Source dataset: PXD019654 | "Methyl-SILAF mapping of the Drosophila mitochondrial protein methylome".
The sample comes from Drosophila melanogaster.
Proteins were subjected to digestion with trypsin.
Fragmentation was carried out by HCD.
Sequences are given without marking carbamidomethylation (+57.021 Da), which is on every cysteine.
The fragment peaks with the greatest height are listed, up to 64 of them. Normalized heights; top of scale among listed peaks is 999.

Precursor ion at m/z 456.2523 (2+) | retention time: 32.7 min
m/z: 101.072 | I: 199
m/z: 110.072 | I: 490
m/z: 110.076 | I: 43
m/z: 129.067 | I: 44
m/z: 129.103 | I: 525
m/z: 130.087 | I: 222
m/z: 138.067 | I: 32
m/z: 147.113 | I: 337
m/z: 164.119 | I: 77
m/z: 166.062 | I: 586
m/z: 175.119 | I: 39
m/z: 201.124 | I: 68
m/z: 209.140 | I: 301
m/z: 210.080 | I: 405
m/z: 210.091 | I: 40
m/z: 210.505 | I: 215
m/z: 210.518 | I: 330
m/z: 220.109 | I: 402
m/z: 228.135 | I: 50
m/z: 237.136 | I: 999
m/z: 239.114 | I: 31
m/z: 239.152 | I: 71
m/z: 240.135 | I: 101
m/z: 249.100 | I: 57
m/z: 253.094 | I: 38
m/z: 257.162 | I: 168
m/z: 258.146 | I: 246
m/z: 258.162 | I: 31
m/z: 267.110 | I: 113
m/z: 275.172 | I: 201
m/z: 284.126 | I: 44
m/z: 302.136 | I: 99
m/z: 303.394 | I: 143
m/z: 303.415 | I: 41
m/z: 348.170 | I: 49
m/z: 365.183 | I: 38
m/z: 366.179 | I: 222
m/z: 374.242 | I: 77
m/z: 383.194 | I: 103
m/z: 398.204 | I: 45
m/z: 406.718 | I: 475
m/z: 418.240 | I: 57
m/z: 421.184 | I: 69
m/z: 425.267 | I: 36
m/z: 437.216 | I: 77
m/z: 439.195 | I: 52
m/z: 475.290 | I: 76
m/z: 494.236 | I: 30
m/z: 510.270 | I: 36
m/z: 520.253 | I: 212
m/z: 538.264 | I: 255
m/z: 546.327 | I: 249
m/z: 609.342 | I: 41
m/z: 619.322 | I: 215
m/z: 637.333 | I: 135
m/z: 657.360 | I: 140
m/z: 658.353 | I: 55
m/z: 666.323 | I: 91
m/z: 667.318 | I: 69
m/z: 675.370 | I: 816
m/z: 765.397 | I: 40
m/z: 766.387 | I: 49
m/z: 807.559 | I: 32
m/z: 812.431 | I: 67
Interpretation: VHEATVQK
Estimated confidence: confident
Mods: none; Molecular formula: C39H66N12O13; Theoretical neutral mass: 910.4872 Da; Precursor mass error: +3.1 ppm; Bonds covered: 7 of 7; Precursor neutral mass: 910.490 Da; Order not shown by the fragments: none
Explained peaks: 147.113 y1; 275.172 y2; 374.242 y3; 475.290 y4; 546.327 y5; 675.370 y6; 812.431 y7; 406.718 y7²⁺; 237.136 b2; 366.179 b3; 437.216 b4; 538.264 b5; 637.333 b6; 765.397 b7; 129.103 y1-H2O; 130.087 y1-NH3; 257.162 y2-H2O; 258.146 y2-NH3; 657.360 y6-H2O; 398.204 y7-NH3²⁺; 348.170 b3-H2O; 520.253 b5-H2O; 619.322 b6-H2O; 209.140 a2; 510.270 a5; 609.342 a6; 201.124 int(TV); 228.135 int(VQ); 239.114 int(HE-CO); 249.100 int(HE-H2O); 267.110 int(HE); 284.126 int(EAT-H2O); 302.136 int(EAT); 439.195 int(HEAT); 101.072 imm. Q; 110.072 imm. H